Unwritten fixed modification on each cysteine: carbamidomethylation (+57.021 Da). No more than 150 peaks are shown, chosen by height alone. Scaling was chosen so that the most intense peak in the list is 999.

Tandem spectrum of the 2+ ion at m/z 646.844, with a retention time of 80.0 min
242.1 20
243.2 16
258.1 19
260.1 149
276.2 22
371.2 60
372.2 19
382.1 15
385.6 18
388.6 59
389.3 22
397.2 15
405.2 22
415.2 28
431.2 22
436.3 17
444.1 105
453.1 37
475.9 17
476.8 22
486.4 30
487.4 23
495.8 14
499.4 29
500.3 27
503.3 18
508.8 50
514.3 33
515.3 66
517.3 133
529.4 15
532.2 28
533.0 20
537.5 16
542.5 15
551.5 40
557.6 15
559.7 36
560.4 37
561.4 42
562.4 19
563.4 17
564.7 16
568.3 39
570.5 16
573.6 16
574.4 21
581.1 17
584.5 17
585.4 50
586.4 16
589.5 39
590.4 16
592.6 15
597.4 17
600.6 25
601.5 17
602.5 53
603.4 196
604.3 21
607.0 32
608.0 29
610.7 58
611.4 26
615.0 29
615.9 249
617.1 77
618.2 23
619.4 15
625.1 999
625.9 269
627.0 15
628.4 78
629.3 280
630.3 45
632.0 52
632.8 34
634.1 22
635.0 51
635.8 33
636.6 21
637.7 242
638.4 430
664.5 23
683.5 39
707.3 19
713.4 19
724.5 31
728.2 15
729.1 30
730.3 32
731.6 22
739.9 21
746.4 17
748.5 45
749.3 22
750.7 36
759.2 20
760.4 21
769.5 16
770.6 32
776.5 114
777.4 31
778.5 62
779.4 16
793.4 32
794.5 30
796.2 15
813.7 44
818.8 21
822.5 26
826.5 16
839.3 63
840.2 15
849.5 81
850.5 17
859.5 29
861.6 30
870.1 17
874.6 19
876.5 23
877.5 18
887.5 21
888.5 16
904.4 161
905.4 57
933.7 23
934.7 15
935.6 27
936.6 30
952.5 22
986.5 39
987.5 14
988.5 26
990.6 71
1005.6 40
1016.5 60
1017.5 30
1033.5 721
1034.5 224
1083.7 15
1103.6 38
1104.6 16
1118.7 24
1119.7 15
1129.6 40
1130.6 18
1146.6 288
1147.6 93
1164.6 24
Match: [Carbamyl]-MLRANFQEIK
Match probability: 90%
Other candidates: n/a
Bonds covered: 9 of 9
From protein: Serine--tRNA ligase (serS, P37464)
Species: Bacillus subtilis
Neutral mass: 1291.673 Da
Residues the ladder does not order: none
Explained peaks: 1033.5 [b8]; 1146.6 [b9]; 629.3 [b5]; 637.7 [p-18^2]; 1034.5 [b8 isotope]; 904.4 [b7]; 260.1 [a2 or y2]; 517.3 [y4]; 776.5 [b6]; 444.1 [b3]; 1147.6 [b9 isotope]; 849.5 [y7]; 515.3 [b4]; 778.5 [y6]; 1016.5 [b8-17]; 371.2 [y3-18]; 905.4 [b7 isotope]; 630.3 [b5 isotope]; 1005.6 [y8]; 1129.6 [b9-17]; 777.4 [b6 isotope]; 1017.5 [b8-17 isotope]; 988.5 [y8-17]; 1118.7 [y9]; 664.5 [y5]; 389.3 [y3]; 760.4 [y6-18]; 887.5 [b7-17]; 1130.6 [b9-17 isotope]; 850.5 [y7 isotope]; 779.4 [y6 isotope]; 1119.7 [y9 isotope]

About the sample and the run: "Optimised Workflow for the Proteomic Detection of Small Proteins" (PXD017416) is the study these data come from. The sample was sourced from Bacillus subtilis subsp. subtilis str. 168. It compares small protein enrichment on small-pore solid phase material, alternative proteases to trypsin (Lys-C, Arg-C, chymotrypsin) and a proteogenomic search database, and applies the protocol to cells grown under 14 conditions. Experimental condition: strain: 168 trp+; material: cells; extract: Lys-C digest; method: LTQ Orbitrap Elite, CID. The digesting enzyme was trypsin. Note that fragmentation was by CID. The fragment scans are low resolution (about ±0.5 m/z).